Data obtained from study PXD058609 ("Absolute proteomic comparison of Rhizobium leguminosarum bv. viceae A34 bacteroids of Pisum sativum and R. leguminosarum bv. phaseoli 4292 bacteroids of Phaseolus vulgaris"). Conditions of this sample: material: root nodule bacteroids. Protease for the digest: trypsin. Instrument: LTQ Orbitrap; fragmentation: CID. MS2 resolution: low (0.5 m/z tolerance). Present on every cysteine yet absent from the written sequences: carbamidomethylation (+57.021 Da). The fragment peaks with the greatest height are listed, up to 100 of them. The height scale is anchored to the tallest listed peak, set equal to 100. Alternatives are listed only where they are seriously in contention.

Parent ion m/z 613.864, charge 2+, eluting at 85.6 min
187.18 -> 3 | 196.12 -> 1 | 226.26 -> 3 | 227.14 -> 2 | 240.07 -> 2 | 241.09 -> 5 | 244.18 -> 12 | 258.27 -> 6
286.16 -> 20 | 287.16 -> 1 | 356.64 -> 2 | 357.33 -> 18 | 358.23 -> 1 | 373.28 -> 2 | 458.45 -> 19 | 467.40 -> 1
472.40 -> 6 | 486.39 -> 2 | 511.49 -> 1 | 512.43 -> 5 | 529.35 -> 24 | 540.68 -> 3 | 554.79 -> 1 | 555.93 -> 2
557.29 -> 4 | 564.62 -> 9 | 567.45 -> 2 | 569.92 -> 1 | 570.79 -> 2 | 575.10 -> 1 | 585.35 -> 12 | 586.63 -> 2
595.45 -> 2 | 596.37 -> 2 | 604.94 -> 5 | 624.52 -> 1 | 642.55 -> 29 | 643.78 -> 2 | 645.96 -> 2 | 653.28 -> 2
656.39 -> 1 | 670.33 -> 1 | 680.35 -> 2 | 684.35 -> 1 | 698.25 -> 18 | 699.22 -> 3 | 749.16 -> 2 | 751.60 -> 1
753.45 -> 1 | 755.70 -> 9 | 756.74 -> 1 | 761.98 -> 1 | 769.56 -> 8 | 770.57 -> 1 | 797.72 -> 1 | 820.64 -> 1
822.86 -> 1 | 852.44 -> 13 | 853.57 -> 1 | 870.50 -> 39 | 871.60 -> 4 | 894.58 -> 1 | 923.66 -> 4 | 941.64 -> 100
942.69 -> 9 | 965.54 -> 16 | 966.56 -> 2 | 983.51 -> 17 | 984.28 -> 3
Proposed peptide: VWADILATLPK, probability 0.99
Theoretical neutral mass: 1225.7071 Da; Intensity explained: 85%; Bonds covered: 7 of 10; Precursor neutral mass: 1225.713 Da
Fragment ions:
244.18: y2+ +PK
458.45: y4+ +TL
529.35: y5+ +A
642.55: y6+ +L
755.70: y7+ +I
941.64: y9+ +AD
564.62: y10++ +W
286.16: b2+ +VW
472.40: b4+ +AD
585.35: b5+ +I
698.25: b6+ +L
769.56: b7+ +A
983.51: b9+ +TL
226.26: y2-H2O+
512.43: y5-NH3+
923.66: y9-H2O+
965.54: b9-H2O+
258.27: a2+
557.29: a5+
357.33: y3+ or b3+
852.44: b8-H2O+ or y8-H2O+
870.50: y8+ or b8+
604.94: parent-H2O++
699.22: b6+ M+1
756.74: y7+ M+1
770.57: b7+ M+1
942.69: y9+ M+1
966.56: b9-H2O+ M+1